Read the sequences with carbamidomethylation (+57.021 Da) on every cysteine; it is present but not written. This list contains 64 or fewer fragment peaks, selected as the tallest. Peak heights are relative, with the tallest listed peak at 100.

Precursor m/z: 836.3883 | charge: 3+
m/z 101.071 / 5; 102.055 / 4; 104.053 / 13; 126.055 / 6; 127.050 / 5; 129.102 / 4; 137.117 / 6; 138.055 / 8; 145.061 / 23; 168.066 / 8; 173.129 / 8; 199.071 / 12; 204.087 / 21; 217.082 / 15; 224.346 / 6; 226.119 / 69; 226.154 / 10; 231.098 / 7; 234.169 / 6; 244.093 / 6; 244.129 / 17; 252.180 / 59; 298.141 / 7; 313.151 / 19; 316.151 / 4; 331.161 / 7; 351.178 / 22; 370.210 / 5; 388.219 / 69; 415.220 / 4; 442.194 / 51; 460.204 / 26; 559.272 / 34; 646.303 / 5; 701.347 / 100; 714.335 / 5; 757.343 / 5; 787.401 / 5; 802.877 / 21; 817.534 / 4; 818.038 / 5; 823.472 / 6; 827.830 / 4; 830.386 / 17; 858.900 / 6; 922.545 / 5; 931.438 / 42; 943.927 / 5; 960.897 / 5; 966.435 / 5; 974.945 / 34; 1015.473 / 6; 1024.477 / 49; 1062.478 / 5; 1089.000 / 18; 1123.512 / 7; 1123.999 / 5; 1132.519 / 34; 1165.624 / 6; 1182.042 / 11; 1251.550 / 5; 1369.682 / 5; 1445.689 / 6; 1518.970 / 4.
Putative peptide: (carb)-TVSEVSEQPKETSMTEPSEPGSK (very high, 99%)
Explained intensity: 80%
Cleavages seen: 12 of 22
Source protein: G patch domain-containing protein 8 (GPATCH8, Q9UKJ3)
Measured neutral mass: 2506.143 Da
Stretches of unproven order: E7-Q8, P9-S13, P17-E19, P20-K23
Fragment matches:
101.071 → immonium Q
102.055 → immonium E
104.053 → immonium M
129.102 → y1-H2O
145.061 → b1
199.071 → internal SE-H2O
217.082 → internal SE
226.119 → b2-H2O
226.154 → internal PK
231.098 → internal ET
244.129 → b2
298.141 → internal VSE-H2O
313.151 → b3-H2O
316.151 → internal VSE
331.161 → b3
351.178 → y7++
370.210 → y4-H2O
388.219 → y4
415.220 → internal VSEV
442.194 → b4-H2O
460.204 → b4
559.272 → b5
646.303 → b6
701.347 → y7
714.335 → b13-H2O++
757.343 → b7-H2O
802.877 → y15++
830.386 → y8
931.438 → y9
943.927 → b17-NH3++
966.435 → y18-NH3++
974.945 → y18++
1015.473 → y19-H2O++
1024.477 → y19++
1062.478 → y10
1089.000 → y20++
1123.512 → y21-H2O++
1123.999 → y21-NH3++
1132.519 → y21++
1182.042 → y22++
1445.689 → b13

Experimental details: Sample organism: Homo sapiens. Sample details: material: cells; strain: 143B.TK- and its rho0 derivative (mixed); method: SILAC labelling, Q Exactive; silac mix: rho0 cells versus parental 143B.TK- cells. The sample was digested using trypsin. The data were collected using HCD fragmentation.